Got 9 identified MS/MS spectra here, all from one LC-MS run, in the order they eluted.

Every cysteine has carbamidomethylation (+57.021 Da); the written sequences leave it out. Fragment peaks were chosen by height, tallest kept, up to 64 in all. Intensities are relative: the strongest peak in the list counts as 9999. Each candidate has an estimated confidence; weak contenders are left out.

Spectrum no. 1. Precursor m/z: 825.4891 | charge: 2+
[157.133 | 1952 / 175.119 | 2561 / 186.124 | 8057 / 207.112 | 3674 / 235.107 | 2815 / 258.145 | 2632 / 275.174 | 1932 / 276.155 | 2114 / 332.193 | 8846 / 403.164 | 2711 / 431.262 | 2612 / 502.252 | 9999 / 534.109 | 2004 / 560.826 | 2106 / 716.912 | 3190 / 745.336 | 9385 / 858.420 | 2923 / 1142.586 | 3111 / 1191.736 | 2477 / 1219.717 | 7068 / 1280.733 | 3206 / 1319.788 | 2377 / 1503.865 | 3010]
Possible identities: {"ALGKPERPVTAVVGGAK": "good, 90%"}
Modified residues: none; Calculated mass: 1648.9624 Da; Precursor mass error: +0.7 ppm; Cleavages seen: 7 of 16
Explained peaks:
- 157.133: a2
- 186.124: int. GK
- 258.145: y3-NH3
- 275.174: y3
- 332.193: y4
- 431.262: y5
- 560.826: b11++
- 716.912: b15++
- 1219.717: b12
- 1280.733: y13
- 1503.865: b16

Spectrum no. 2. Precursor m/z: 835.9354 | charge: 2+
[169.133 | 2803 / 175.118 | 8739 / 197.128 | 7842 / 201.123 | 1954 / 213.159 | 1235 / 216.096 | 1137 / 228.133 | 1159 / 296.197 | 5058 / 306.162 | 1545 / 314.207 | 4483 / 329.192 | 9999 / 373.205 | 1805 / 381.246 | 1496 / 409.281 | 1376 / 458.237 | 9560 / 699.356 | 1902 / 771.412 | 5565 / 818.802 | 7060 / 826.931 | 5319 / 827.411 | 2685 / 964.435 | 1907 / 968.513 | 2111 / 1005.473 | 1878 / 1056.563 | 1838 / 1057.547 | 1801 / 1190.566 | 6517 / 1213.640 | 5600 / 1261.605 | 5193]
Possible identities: {"EKPPVRPFFDEPGR": "good, 90%"}
Modified residues: none; Calculated mass: 1669.8576 Da; Precursor mass error: -0.8 ppm; Cleavages seen: 5 of 13
Explained peaks:
- 169.133: int. PV-CO
- 175.118: y1
- 197.128: int. PV
- 329.192: y3
- 458.237: y4
- 771.412: y13++
- 826.931: precursor-H2O++
- 827.411: precursor-NH3++
- 964.435: y8
- 1213.640: b10

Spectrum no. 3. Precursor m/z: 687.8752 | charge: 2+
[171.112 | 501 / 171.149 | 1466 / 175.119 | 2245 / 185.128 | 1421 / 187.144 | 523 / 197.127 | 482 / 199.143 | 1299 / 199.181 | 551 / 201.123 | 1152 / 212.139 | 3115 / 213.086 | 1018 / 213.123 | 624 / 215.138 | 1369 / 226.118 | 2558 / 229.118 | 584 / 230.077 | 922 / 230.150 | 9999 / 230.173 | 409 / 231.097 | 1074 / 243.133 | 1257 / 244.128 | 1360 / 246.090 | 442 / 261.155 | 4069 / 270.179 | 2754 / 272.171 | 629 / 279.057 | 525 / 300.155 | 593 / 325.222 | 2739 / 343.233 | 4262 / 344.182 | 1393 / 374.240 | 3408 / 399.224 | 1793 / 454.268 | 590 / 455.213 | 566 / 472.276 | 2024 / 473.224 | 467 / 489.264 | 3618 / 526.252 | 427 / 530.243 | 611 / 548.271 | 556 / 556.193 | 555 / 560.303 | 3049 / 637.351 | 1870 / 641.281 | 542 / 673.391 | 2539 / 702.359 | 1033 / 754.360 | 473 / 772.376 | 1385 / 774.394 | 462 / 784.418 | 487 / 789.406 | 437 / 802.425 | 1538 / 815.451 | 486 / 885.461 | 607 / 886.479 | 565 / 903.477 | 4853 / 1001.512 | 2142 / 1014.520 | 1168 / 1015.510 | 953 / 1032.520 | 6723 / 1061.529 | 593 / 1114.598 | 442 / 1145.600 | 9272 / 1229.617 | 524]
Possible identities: {"TKLETELADLNK": "firm, 99%"}
Modified residues: none; Calculated mass: 1373.7402 Da; Precursor mass error: -3.2 ppm; Cleavages seen: 10 of 11
Explained peaks:
- 185.128: int. LA
- 201.123: int. DL-CO
- 212.139: b2-H2O
- 213.086: int. ET-H2O
- 213.123: b2-NH3
- 215.138: int. LE-CO
- 229.118: int. DL
- 230.150: b2
- 231.097: int. ET
- 243.133: int. LE
- 244.128: y2-NH3
- 261.155: y2
- 300.155: int. LAD
- 325.222: b3-H2O
- 343.233: b3
- 344.182: int. LET
- 374.240: y3
- 399.224: b7-H2O++
- 454.268: b4-H2O
- 472.276: b4
- 473.224: int. LETE
- 489.264: y4
- 560.303: y5
- 637.351: y11++
- 673.391: y6
- 702.359: b6
- 784.418: y7-H2O
- 802.425: y7
- 815.451: b7
- 885.461: y8-H2O
- 886.479: b8
- 903.477: y8
- 1001.512: b9
- 1014.520: y9-H2O
- 1032.520: y9
- 1114.598: b10
- 1145.600: y10

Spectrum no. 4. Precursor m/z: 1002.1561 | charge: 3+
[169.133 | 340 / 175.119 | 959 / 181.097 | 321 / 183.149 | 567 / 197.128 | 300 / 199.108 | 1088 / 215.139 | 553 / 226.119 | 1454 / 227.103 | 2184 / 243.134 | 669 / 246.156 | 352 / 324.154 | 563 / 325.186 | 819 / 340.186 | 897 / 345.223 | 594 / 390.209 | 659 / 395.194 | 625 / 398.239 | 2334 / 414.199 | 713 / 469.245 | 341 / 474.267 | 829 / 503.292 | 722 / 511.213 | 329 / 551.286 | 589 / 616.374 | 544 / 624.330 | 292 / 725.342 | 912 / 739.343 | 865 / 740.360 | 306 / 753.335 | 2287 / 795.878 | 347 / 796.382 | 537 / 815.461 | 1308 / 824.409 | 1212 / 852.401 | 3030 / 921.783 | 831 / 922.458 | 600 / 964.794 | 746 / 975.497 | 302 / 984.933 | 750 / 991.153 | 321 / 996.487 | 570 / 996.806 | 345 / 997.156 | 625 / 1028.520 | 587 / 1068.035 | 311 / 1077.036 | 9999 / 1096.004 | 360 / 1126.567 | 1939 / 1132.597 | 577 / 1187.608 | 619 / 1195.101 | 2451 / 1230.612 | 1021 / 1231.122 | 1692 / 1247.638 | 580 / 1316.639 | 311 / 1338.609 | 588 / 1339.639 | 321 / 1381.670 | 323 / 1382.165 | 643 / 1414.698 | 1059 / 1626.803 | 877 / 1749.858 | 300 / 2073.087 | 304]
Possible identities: {"LEGNMAHVPSWRPDVQGEADLVEEVAR": "firm, 99%"}
Modified residues: none; Calculated mass: 3003.4509 Da; Precursor mass error: -1.5 ppm; Cleavages seen: 14 of 26
Explained peaks:
- 169.133: int. VP-CO
- 175.119: y1
- 197.128: int. VP
- 215.139: a2
- 243.134: b2
- 246.156: y2
- 345.223: y3
- 414.199: b4
- 474.267: y4
- 624.330: int. PSWRP
- 725.342: a7
- 753.335: b7
- 795.878: b14++
- 796.382: b14++ iso1
- 815.461: y7
- 824.409: a8
- 852.401: b8
- 996.487: precursor-NH3+++
- 1028.520: y18++
- 1068.035: y19-H2O++
- 1077.036: y19++
- 1126.567: y20++
- 1195.101: y21++
- 1230.612: y22++
- 1231.122: y22++ iso1
- 1381.670: y25++
- 1382.165: y25++ iso1
- 1626.803: y15

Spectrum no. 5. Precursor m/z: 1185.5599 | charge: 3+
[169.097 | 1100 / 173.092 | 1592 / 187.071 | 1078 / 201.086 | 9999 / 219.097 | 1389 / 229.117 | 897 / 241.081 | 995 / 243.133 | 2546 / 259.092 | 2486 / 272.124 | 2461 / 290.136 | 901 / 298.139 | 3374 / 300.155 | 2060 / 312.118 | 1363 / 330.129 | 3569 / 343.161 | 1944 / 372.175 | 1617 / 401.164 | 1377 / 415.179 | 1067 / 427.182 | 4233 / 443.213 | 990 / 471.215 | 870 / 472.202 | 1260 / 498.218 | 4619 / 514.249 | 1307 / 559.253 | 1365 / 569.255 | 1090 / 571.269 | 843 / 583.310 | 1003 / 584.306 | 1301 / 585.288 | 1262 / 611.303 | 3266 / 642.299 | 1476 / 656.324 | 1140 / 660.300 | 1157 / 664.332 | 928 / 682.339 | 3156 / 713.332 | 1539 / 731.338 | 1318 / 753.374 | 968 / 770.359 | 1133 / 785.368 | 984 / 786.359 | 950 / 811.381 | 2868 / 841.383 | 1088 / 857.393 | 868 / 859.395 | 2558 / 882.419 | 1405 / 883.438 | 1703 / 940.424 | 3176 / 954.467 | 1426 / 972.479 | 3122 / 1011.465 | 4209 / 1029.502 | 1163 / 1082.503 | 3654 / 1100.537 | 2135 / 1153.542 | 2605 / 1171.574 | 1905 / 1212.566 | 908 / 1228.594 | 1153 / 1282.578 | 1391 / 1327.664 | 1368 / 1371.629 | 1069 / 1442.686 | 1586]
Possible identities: {"AALDGMTAQLGAAGVDLGELEEAPAEEALAEEAAAEA": "good, 90%"}
Modified residues: none; Calculated mass: 3553.6618 Da; Precursor mass error: -1.1 ppm; Cleavages seen: 14 of 36
Explained peaks:
- 201.086: y2-H2O
- 219.097: y2
- 272.124: y3-H2O
- 290.136: y3
- 298.139: int. EAP
- 300.155: int. ALD
- 312.118: int. EEA-H2O
- 330.129: int. EEA
- 343.161: y4-H2O
- 372.175: int. ELE
- 401.164: int. AEEA
- 415.179: int. DLGE
- 427.182: int. EEAP
- 443.213: int. LEEA
- 498.218: int. PAEEA
- 559.253: b6
- 611.303: int. PAEEAL
- 660.300: b7
- 713.332: b8-H2O
- 731.338: b8
- 841.383: b9-H2O
- 859.395: b9
- 954.467: b10-H2O
- 972.479: b10
- 1029.502: b11
- 1100.537: b12
- 1171.574: b13
- 1228.594: b14
- 1327.664: b15
- 1371.629: y14
- 1442.686: b16

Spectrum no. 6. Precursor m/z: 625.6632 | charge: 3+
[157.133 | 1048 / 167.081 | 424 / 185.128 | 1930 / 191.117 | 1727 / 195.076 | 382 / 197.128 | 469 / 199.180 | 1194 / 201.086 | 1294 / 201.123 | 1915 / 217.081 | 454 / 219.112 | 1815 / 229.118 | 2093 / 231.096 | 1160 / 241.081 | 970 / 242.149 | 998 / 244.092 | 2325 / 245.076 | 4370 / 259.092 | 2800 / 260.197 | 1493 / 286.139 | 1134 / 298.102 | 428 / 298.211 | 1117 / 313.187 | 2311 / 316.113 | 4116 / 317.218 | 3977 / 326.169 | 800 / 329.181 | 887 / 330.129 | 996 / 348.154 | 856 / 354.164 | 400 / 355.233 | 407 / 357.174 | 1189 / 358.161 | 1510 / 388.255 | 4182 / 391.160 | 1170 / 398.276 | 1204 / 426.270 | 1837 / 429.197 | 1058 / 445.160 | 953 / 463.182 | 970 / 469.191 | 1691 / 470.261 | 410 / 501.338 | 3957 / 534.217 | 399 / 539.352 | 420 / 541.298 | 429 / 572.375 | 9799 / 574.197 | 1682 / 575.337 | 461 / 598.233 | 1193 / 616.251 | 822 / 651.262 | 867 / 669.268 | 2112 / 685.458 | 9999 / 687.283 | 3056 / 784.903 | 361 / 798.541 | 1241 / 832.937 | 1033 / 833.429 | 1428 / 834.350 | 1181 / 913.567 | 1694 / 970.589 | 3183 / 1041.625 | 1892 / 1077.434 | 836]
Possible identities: {"EEIDEAFAGDIIALAGLK": "firm, 99%"}
Modified residues: none; Calculated mass: 1873.9673 Da; Precursor mass error: +0.2 ppm; Cleavages seen: 13 of 17
Explained peaks:
- 157.133: int. IA-CO
- 185.128: int. IA
- 191.117: int. AF-CO
- 201.086: int. EA
- 201.123: int. ID-CO
- 217.081: int. DE-CO
- 219.112: int. AF
- 229.118: int. ID
- 231.096: a2
- 241.081: b2-H2O
- 242.149: int. LAG
- 244.092: int. AGD
- 245.076: int. DE
- 259.092: b2
- 260.197: y2
- 286.139: int. GDI
- 298.102: int. DEA-H2O
- 298.211: int. IIA
- 313.187: int. ALAG
- 316.113: int. DEA
- 317.218: y3
- 348.154: int. EAF
- 354.164: b3-H2O
- 355.233: int. LAGL
- 357.174: int. AGDI
- 358.161: int. EID
- 388.255: y4
- 391.160: int. FAGD
- 429.197: int. IDEA
- 463.182: int. DEAF
- 469.191: b4-H2O
- 501.338: y5
- 572.375: y6
- 598.233: b5-H2O
- 616.251: b5
- 669.268: b6-H2O
- 685.458: y7
- 687.283: b6
- 798.541: y8
- 834.350: b7
- 913.567: y9
- 970.589: y10
- 1041.625: y11
- 1077.434: b10

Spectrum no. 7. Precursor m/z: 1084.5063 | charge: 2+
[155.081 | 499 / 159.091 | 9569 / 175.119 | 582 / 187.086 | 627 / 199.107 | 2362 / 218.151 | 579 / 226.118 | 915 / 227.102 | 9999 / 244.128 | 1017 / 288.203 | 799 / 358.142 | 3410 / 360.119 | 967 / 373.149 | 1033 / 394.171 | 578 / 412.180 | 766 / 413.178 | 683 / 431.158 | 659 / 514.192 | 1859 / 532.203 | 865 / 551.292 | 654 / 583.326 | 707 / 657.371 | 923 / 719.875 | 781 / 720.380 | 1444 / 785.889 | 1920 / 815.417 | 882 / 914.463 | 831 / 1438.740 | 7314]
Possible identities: {"DAWPEMPGAADLVTYWFAK": "good, 90%"}
Modified residues: none; Calculated mass: 2167.0085 Da; Precursor mass error: -4.8 ppm; Cleavages seen: 6 of 18
Explained peaks:
- 155.081: int. PG
- 159.091: W immonium
- 199.107: int. PE-CO
- 218.151: y2
- 226.118: int. PGA
- 227.102: int. PE
- 358.142: int. PEM
- 373.149: b3
- 412.180: int. PGAAD
- 551.292: y4
- 719.875: y13++
- 815.417: y6
- 914.463: y7
- 1438.740: y13

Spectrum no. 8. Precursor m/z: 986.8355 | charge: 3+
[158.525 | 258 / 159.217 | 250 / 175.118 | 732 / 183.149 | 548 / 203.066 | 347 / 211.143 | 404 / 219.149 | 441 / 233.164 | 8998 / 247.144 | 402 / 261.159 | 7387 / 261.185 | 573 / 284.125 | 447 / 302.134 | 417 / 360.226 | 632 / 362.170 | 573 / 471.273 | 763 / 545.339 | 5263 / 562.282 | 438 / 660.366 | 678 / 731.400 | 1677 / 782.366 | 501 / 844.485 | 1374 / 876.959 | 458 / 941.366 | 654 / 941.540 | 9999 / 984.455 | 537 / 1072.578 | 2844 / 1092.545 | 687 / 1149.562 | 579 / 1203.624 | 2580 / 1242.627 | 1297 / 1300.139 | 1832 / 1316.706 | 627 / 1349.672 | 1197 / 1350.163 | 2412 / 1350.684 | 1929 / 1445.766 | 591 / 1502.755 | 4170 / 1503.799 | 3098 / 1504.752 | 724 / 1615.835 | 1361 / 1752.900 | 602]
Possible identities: {"IFVDSVDTTLDHIGELMMPLADGVITR": "firm, 99%"}
Modified residues: none; Calculated mass: 2957.4878 Da; Precursor mass error: -1.1 ppm; Cleavages seen: 17 of 26
Explained peaks:
- 175.118: y1
- 183.149: int. PL-CO
- 203.066: int. DS
- 211.143: int. PL
- 219.149: int. FV-CO
- 233.164: a2
- 247.144: int. FV
- 261.159: b2
- 284.125: int. VDS-H2O
- 302.134: int. VDS
- 360.226: b3
- 362.170: int. FVD
- 471.273: y9++
- 545.339: y5
- 562.282: b5
- 660.366: y6
- 731.400: y7
- 844.485: y8
- 876.959: y16++
- 941.540: y9
- 1072.578: y10
- 1149.562: y21++
- 1203.624: y11
- 1242.627: y23++
- 1300.139: y24++
- 1316.706: y12
- 1349.672: y25++
- 1350.163: y25++ iso1
- 1502.755: y14
- 1615.835: y15
- 1752.900: y16

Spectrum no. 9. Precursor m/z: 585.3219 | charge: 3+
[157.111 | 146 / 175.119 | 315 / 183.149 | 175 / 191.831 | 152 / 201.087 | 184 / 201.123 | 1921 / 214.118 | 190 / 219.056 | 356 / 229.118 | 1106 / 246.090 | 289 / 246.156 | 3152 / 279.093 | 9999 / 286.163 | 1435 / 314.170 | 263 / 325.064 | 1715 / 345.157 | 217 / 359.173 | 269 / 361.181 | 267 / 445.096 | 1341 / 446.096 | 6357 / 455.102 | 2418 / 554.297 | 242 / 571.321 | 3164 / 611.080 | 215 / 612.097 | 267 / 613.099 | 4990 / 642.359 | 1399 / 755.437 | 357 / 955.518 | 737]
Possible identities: {"DLVNMLLAELAPLDAR": "firm, 99%"}
Modified residues: none; Calculated mass: 1752.9444 Da; Precursor mass error: -0.3 ppm; Cleavages seen: 8 of 15
Explained peaks:
- 175.119: y1
- 201.123: a2
- 229.118: b2
- 246.156: y2
- 286.163: y5++
- 314.170: int. LAE
- 345.157: int. VNM
- 359.173: int. NML
- 361.181: y3
- 554.297: y5-NH3
- 571.321: y5
- 642.359: y6
- 755.437: y7
- 955.518: y9

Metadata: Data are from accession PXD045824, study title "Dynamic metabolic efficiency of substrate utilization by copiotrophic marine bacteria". The study covers Alteromonas macleodii and Ruegeria pomeroyi DSS-3. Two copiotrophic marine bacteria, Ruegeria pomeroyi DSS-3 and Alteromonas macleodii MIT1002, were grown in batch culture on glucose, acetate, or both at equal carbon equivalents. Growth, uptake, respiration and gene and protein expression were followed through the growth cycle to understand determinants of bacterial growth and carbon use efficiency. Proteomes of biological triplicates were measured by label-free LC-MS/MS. Sample details: strain: DSS-3; material: cells; medium: acetate. Proteins were digested with trypsin. For these measurements the instrument was Orbitrap Fusion.